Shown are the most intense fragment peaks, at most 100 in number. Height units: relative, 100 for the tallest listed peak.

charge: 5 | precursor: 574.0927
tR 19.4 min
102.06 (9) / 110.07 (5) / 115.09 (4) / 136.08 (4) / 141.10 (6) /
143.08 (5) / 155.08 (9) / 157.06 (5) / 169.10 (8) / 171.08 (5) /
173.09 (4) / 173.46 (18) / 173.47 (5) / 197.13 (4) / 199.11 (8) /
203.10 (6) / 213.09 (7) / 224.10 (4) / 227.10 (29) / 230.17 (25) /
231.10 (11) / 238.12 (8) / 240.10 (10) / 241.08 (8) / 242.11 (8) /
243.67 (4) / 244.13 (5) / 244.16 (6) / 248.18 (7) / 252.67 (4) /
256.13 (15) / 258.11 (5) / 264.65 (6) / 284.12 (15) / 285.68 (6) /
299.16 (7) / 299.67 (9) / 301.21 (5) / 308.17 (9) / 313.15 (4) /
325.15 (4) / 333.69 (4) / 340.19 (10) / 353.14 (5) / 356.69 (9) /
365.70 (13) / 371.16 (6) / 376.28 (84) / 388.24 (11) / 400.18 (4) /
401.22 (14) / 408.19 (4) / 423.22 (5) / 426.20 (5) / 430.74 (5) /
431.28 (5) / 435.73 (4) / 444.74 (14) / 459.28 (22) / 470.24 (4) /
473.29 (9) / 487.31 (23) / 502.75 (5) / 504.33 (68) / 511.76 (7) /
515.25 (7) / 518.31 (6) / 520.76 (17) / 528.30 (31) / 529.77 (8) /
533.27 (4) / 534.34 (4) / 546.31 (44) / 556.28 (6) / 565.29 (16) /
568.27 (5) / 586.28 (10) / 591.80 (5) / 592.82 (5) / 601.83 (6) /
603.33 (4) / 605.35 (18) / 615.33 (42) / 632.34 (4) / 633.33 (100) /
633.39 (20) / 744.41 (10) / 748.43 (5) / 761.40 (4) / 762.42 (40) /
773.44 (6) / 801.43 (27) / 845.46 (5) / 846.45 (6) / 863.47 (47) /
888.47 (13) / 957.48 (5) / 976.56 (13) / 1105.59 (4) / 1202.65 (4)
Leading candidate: (tmt)-ASASSPASSTAAAGSSSGPELTEEQK(tmt) - 99%
Modifications: a TMT 6/10/11-plex tag on the N-terminus and a TMT 6/10/11-plex tag on K26
Precursor error: +0.9 ppm
Bond coverage: 13 of 25
Neutral mass: 2865.427 Da
Order taken from the database: S5-A7, S9-G18
What each peak is:
immonium E 102.06
int(AA-CO) 115.09
int(PA-CO) 141.10
int(AA) 143.08
int(GP) 155.08
int(PA) 169.10
int(TA) 173.09
int(PE-CO) 199.11
int(TE-CO) 203.10
int(TE-H2O) 213.09
int(SGP-H2O) 224.10
int(PE) 227.10
whole tag 230.17
int(TE) 231.10
int(SPA-H2O) 238.12
int(EQ-H2O) 240.10
int(SGP) 242.11
int(TAA) 244.13
y2-NH3++ 244.16
y2++ 252.67
int(SPA) 256.13
int(EQ) 258.11
int(GPE) 284.12
b1 301.21
int(PEL) 340.19
int(SGPE) 371.16
y1 376.28
b2 388.24
a3 431.28
b3 459.28
y2-NH3 487.31
y2 504.33
int(PASSTA) 515.25
a4 518.31
b4-H2O 528.30
b4 546.31
y8-H2O++ 592.82
y8++ 601.83
b5-H2O 615.33
y4-H2O 744.41
y4 762.42
a7 773.44
b7 801.43
y5-H2O 845.46
y5-NH3 846.45
y5 863.47
b8 888.47
b9-H2O 957.48
y6 976.56
y7 1105.59
y8 1202.65

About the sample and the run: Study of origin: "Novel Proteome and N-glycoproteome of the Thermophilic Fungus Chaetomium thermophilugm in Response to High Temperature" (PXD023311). Material from Thermochaetoides thermophila was analysed. The sample: strain: CGMCC 3.17990; material: mycelium; medium: CCM medium; time: 3 days growth; temperature: 30, 50 and 55 °C mixed in one TMT set; fraction: 2. Digestion enzyme: trypsin. Spectra were recorded on Q Exactive Plus using HCD fragmentation.